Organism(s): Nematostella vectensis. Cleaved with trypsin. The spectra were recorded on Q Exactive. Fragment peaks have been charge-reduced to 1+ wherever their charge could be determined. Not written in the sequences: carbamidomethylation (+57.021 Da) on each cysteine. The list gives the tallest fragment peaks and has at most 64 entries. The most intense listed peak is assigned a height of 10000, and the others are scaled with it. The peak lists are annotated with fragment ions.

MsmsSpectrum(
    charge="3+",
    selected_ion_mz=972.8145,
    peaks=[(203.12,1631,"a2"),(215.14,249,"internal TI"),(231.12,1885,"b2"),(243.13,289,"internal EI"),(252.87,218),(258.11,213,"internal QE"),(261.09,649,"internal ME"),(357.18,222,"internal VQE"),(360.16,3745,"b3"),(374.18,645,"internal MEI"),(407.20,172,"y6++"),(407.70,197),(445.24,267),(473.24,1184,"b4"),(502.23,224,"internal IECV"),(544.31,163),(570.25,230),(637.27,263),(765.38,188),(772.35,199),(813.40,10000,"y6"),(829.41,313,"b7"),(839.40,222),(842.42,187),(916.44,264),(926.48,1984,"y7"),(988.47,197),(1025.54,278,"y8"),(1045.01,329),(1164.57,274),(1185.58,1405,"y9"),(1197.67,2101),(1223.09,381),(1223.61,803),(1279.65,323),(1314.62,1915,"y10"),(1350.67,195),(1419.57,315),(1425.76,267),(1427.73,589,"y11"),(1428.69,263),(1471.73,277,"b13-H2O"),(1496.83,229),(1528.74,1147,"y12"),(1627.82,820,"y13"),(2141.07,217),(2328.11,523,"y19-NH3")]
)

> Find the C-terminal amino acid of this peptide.
R, that is, arginine.

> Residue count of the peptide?
The peptide is 24 residues long.

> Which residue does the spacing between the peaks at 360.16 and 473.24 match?
The spacing comes out at 113.08. That corresponds to leucine or isoleucine (L/I), residue mass 113.08.

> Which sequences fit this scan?
VMEIVQELESMVTIECVIPQEFHR
ID confidence: near certain

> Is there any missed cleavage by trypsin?
Zero missed sites.

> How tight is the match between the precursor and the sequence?
The theoretical value, m/z 972.8150, yields a relative error of -0.5 ppm.

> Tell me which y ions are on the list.
y6, y7, y8, y9, y10, y11, y12 and y13.